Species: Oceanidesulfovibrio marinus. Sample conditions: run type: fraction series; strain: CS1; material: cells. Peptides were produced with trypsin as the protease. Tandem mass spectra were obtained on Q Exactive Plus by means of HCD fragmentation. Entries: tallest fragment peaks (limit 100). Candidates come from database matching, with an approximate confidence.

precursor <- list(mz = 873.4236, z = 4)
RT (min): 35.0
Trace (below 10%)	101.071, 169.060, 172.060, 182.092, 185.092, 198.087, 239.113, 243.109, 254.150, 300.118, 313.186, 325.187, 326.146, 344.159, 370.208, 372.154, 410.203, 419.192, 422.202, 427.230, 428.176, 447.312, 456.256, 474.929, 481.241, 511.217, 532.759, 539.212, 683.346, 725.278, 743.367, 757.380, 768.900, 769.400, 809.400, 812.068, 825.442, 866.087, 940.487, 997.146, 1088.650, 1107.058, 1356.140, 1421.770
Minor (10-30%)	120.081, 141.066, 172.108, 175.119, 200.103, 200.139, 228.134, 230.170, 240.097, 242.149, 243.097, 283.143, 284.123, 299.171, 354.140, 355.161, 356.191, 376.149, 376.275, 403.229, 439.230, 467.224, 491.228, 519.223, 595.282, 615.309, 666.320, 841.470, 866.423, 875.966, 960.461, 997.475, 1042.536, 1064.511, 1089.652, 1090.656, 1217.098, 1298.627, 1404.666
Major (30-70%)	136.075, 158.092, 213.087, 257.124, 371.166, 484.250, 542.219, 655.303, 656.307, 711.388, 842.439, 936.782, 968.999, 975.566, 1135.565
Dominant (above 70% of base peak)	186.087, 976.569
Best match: NAANLQAPDYYGEFGETLDK[+229.1629]PSHQPDVER
Estimated probability: 0.99
Modifications: a TMT 6/10/11-plex tag on K20
Formula: C150[13C]4H229N40[15N]O52
Error: +0.4 ppm
Matched intensity: 64%
From protein: Rhodanese-like domain-containing protein (DQK91_14105, A0A6P1ZFZ2)
Location: 15-43
Observed mass: 3489.665 Da
Residues whose order the peaks leave open: N1-A2, P21-H23, P25-D26, V27-E28
Fragment matches: immonium Q (101.071), immonium F (120.081), immonium Y (136.075), a2 (158.092), b2-NH3 (169.060), int(QA-CO) (172.108), y1 (175.119), int(PS) (185.092), b2 (186.087), int(QA) (200.103), int(NL-CO) (200.139), int(PD) (213.087), int(NL) (228.134), whole tag (230.170), b3-H2O (239.113), b3-NH3 (240.097), int(LQ) (242.149), b3 (257.124), int(APD) (284.123), int(ANL) (299.171), int(LQA) (313.186), b4-NH3 (354.140), int(NLQ) (356.191), int(AANL) (370.208), b4 (371.166), int(PDY) (376.149), y3 (403.229), int(ANLQ) (427.230), a5 (456.256), b5-NH3 (467.224), b5 (484.250), y9++ (532.759), int(PDYY) (539.212), b6-NH3 (595.282), y5 (615.309), b7-NH3 (666.320), b7 (683.346), y10++ (711.388), int(PDYYGE) (725.278), y6 (743.367), y18+++ (757.380), y11++ (768.900), y11++ isotope (769.400), y12++ (825.442), y20+++ (866.087), y20+++ isotope (866.423), y13++ (875.966), y22+++ (936.782), y14++ (940.487), y23+++ (960.461), y15++ (968.999), y16++ (1042.536), y9 (1064.511), y17++ (1107.058), y18++ (1135.565), y19++ (1217.098), y20++ (1298.627), y21++ (1356.140), y22++ (1404.666), y10 (1421.770)